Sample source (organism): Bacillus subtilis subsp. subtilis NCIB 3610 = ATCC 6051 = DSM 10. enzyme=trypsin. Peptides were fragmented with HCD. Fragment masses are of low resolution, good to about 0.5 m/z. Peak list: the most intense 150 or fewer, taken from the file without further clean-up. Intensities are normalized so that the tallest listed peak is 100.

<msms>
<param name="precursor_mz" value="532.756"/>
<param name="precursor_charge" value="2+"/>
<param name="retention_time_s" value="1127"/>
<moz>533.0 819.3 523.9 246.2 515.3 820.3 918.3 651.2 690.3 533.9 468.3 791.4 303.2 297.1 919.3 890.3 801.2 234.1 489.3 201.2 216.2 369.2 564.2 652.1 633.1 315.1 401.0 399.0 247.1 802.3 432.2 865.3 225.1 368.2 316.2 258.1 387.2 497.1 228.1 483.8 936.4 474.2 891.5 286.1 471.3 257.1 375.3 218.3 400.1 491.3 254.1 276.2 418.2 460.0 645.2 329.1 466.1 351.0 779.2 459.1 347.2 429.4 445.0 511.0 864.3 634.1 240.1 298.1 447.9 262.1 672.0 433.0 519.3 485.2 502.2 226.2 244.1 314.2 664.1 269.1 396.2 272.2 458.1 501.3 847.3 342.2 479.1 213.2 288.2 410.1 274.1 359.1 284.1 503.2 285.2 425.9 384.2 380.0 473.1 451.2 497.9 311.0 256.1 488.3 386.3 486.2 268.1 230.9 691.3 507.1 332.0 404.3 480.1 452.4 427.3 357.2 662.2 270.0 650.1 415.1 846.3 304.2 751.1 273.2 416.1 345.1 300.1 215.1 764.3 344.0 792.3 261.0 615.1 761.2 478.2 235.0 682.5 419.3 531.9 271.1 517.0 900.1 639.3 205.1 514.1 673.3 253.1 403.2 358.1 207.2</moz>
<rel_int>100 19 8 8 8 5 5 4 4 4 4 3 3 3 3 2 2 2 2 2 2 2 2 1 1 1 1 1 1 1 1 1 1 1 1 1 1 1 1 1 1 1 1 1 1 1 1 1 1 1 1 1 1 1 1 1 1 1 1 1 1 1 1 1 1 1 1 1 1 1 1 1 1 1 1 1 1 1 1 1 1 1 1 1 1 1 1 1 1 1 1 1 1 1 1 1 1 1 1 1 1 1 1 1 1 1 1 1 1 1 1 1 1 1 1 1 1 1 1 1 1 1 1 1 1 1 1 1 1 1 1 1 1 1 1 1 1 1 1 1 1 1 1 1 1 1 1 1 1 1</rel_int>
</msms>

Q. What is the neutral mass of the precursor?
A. 1063.497 Da, which is the difference m/z − 1.00728 multiplied by 2.

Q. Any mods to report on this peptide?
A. None to report.

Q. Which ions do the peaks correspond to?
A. 819.3 = b7; 523.9 = precursor-H2O(2+); 246.2 = y2; 820.3 = b7 isotope; 918.3 = b8; 690.3 = b6; 468.3 = y8(2+); 791.4 = a7; 919.3 = b8 isotope; 890.3 = a8; 801.2 = b7-H2O; 802.3 = b7-H2O isotope; 286.1 = b2; 502.2 = b4; 269.1 = b2-NH3; 691.3 = b6 isotope

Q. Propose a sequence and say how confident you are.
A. ERDTMGEVK
Confidence: 99%

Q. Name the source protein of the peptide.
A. Fumarate hydratase class II (fumC, P07343), residues 6 to 14.